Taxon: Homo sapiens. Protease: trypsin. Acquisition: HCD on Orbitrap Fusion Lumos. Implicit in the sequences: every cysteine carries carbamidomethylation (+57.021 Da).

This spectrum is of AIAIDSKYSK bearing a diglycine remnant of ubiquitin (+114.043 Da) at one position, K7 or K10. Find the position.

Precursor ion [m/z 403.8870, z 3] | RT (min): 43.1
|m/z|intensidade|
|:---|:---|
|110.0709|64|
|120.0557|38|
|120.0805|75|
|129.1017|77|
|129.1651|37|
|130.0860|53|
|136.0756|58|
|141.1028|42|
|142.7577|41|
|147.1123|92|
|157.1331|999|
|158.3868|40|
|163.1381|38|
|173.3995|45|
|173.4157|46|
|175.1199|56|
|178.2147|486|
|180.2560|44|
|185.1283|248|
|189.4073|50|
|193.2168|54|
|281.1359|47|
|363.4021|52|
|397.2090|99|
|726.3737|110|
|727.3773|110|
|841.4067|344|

Modification at K7 explains y1 at 147.1123 and y3 at 397.2090; modification at K10 does not. Position of the modification: K7. Written out: AIAIDSK[GG]YSK.

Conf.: 0.99
Identified fragments:
- y1, 147.1123
- y3, 397.2090
- y5, 726.3737
- y6, 841.4067
- b2, 185.1283
- y1-H2O, 129.1017
- y1-NH3, 130.0860
- a2, 157.1331
- imm Y, 136.0756